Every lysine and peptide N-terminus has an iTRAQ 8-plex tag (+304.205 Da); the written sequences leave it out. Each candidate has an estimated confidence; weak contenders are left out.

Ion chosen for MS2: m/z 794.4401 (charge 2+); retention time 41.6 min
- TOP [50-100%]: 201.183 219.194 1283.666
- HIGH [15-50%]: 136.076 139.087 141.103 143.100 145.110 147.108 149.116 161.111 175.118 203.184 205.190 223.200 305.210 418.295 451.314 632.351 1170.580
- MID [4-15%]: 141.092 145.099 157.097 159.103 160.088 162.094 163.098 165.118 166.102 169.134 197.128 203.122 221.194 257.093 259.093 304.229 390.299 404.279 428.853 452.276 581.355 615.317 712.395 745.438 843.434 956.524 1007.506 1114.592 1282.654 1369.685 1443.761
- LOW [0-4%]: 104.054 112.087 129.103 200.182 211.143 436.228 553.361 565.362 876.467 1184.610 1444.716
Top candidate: LYMMLPVFNR
Posterior probability: 0.99
Formula: C67[13C]7H118N17[15N]O16S2; Theoretical neutral mass: 1586.8620 Da; Mass error: +2.3 ppm; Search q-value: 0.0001; Observed mass: 1586.866 Da; Order not fixed by the main ion series: P6-V7, F8-N9
Peak assignments:
104.05,imm(M)
112.09,imm(R-NH3)
136.08,imm(Y)
175.12,y1
305.21,cleaved tag
390.30,a1
418.30,b1
436.23,y3
553.36,a2
581.36,b2
615.32,y5-NH3
632.35,y5
712.40,b3
745.44,y6
843.43,b4
876.47,y7
956.52,b5
1007.51,y8
1170.58,y9

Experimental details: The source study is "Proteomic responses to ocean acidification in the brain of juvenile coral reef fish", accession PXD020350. Sample: Acanthochromis polyacanthus. The sample: material: whole brain; time: juvenile, 5 weeks old; extract: protein, tryptic peptides, SCX fractionated; mixed channels: control and elevated CO2 (short-term, long-term, inter-generational) for sensitive and tolerant parental phenotypes. The digesting enzyme was trypsin. Data were collected on Q Exactive HF.